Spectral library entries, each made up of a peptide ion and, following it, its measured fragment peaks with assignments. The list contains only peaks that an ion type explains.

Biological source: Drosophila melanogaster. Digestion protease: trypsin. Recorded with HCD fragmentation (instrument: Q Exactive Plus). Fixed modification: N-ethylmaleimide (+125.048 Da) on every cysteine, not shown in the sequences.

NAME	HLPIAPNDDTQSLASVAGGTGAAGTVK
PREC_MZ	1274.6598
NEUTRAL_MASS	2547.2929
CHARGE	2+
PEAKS
223.155(19) = a2
251.150(55) = b2
282.181(4) = internal-PIA
404.250(9) = y4
461.287(17) = b4
475.287(5) = y5
532.325(36) = b5
603.347(5) = y7
818.438(15) = y10
858.444(11) = b8
889.474(19) = y11
973.474(7) = b9
988.541(7) = y12
1008.995(14) = y22++
1009.499(19) = y22++ isotope
1044.510(14) = y23++
1075.574(13) = y13
1141.077(12) = y25-NH3++
1146.610(11) = y14
1149.584(100) = y25++
1202.586(5) = b11
1206.123(11) = y26++
1265.654(21) = parent-H2O++
1346.730(6) = y16
1473.733(6) = b14
1474.744(6) = b14 isotope
1575.845(10) = y18
1659.834(8) = b16
1690.866(11) = y19
1730.866(9) = b17
2016.989(36) = y22
2088.030(12) = y23
2298.166(21) = y25
Match confidence: high

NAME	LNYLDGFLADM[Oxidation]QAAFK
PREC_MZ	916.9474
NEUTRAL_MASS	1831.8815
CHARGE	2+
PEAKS
129.103(22) = y1-H2O
136.076(39) = imm Y
147.113(20) = y1
185.128(14) = internal-LA
200.140(14) = a2
228.135(100) = b2
294.182(24) = y2
365.219(14) = y3
391.198(86) = b3
436.255(13) = y4
711.353(14) = y6
826.375(28) = y7
833.418(16) = y8-CH4SO
897.415(57) = y8
946.500(15) = y9-CH4SO
1010.499(54) = y9
1150.589(15) = y11-CH4SO
1157.568(17) = y10
1214.595(55) = y11
1265.619(20) = y12-CH4SO
1329.614(58) = y12
1442.703(24) = y13
Match confidence: high

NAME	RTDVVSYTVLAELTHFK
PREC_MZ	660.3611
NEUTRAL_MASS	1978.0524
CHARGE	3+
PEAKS
136.076(31) = imm Y
147.113(7) = y1
157.134(10) = internal-LA-CO
185.129(9) = internal-LA
201.124(6) = internal-TV
294.182(11) = y2
402.206(9) = b7-H2O++
423.229(8) = y7++
431.241(16) = y3
452.730(50) = b8-H2O++
461.736(23) = b8++
472.252(10) = b4
479.772(15) = y8++
502.265(39) = b9-H2O++
511.270(7) = b9++
529.307(7) = y9++
532.288(22) = y4
567.812(8) = b10++
571.321(27) = b5
640.342(18) = b6-H2O
645.373(21) = y5
658.353(27) = b6
774.415(44) = y6
821.416(29) = b7
845.452(100) = y7
904.453(44) = b8-H2O
922.463(47) = b8
958.536(76) = y8
993.536(8) = a9
1021.532(66) = b9
1057.605(18) = y9
1134.616(9) = b10
1158.652(10) = y10
Match confidence: high

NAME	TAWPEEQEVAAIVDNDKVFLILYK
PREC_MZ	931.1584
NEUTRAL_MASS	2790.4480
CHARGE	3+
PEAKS
227.103(10) = internal-PE
310.176(9) = y2
356.145(8) = internal-PEE
359.172(19) = b3
423.261(11) = y3
484.205(7) = internal-PEEQ
613.247(9) = internal-PEEQE
712.314(12) = internal-PEEQEV
796.497(6) = y6
811.769(58) = y21+++
861.497(9) = y15++
873.796(41) = y22+++
911.031(7) = y16++
975.553(7) = y17++
1039.585(7) = y18++
1104.103(15) = y19++
1168.615(9) = y20++
1217.151(100) = y21++
1367.763(10) = y11
1466.828(17) = y12
1579.910(7) = y13
1650.951(8) = y14
1721.986(9) = y15
Match confidence: high